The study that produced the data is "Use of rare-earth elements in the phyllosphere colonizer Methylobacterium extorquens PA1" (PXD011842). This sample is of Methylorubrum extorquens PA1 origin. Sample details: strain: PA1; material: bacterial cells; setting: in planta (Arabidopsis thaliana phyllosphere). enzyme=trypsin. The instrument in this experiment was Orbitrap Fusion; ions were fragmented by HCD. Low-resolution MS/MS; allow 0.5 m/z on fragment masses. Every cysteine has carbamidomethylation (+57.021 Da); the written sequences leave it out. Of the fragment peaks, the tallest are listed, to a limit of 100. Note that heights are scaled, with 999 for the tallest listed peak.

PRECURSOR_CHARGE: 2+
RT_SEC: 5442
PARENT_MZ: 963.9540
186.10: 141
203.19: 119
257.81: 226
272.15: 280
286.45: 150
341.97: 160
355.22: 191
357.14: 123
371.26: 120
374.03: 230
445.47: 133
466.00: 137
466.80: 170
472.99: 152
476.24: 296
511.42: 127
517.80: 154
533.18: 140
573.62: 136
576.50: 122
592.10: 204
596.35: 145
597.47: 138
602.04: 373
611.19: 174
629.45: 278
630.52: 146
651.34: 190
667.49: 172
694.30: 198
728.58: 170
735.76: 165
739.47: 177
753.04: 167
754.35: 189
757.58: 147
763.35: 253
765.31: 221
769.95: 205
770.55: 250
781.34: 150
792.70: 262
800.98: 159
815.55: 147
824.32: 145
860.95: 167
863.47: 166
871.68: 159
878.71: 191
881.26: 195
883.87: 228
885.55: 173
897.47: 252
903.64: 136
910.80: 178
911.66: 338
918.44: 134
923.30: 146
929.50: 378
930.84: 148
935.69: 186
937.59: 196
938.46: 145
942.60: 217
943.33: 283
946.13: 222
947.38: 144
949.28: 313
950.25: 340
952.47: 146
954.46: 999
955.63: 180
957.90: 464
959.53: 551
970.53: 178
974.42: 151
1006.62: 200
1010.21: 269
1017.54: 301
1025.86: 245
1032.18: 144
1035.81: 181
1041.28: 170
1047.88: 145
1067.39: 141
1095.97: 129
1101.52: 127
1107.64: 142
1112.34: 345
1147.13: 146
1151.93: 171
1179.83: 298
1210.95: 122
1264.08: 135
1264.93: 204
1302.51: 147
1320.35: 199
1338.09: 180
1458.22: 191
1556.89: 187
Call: DGVVTDEVAYLSAMEEAK
Assignment confidence: near certain, 99%
Mods: none | Formula: C82H131N19O32S | Calculated monoisotopic mass: 1925.8928 Da | Precursor mass error: +0.3 ppm | Intensity explained: 14% | Backbone bonds with an ion: 6 of 17 | Source protein: DNA-directed RNA polymerase subunit beta (rpoB, A9W8N8) | Position in protein: 604-621 | Protein's organism: Methylorubrum extorquens | Observed mass: 1925.893 Da | Residues whose order the peaks leave open: D1-V3, D6-V8, A9-L11, S12-M14, E15-K18
Ions assigned: b3 272.15, b4 371.26, y4 476.24, y13²⁺ 728.58, y7 765.31, b8 815.55, precursor-H2O²⁺ 954.46, y10 1112.34, y14 1556.89